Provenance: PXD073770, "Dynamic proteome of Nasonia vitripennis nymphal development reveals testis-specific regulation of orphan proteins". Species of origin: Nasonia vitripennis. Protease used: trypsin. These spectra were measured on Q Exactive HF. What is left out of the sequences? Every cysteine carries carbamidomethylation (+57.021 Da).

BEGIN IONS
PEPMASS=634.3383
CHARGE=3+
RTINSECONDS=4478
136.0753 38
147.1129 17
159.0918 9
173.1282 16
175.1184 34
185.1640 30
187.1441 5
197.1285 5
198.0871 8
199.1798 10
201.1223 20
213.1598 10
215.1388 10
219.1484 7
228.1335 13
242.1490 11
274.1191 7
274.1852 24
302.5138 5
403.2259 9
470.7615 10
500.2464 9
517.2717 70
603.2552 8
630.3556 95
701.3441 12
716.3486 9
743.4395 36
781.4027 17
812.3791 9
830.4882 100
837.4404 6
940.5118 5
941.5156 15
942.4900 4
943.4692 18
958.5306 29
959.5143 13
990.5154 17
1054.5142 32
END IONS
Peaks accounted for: 173.1282 -> internal-SL-CO, 175.1184 -> y1+, 201.1223 -> internal-SL, 228.1335 -> b2+, 242.1490 -> internal-LQ, 274.1852 -> y2+, 403.2259 -> y3+, 470.7615 -> y8-H2O++, 500.2464 -> y4-NH3+, 517.2717 -> y4+, 630.3556 -> y5+, 701.3441 -> b6+, 743.4395 -> y6+, 812.3791 -> b7-H2O+, 837.4404 -> y14++, 940.5118 -> y8-H2O+, 943.4692 -> b8+, 958.5306 -> y8+
Best hit: INKDTEELQSLLNEVR [high]
Modifications: none; Formula: C80H137N23O30; Precursor mass error: +1.5 ppm